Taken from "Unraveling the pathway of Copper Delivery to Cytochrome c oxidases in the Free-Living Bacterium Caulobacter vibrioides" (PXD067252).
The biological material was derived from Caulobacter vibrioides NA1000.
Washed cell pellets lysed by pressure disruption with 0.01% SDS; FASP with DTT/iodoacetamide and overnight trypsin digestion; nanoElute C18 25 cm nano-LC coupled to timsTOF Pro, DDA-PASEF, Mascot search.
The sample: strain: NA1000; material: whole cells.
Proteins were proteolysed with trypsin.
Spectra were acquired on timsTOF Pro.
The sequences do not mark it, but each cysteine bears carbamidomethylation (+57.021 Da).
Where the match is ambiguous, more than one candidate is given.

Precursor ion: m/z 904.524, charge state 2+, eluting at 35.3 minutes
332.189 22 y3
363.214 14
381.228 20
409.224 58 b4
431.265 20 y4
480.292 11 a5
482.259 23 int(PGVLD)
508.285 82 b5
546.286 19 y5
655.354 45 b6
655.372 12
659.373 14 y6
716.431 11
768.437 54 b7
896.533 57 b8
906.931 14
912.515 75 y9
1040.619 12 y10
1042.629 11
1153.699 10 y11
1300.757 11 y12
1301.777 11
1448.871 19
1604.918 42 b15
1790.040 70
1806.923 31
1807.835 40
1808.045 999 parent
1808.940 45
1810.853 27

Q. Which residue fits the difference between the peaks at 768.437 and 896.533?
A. The distance between the peaks is 128.096, which fits the residue mass of lysine (K), 128.095.

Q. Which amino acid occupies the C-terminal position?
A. Lysine (K).

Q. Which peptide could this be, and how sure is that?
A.
  ATVHVFLKPGVLDVQGK 0.99

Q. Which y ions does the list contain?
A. y3, y4, y5, y6, y9, y10, y11 and y12.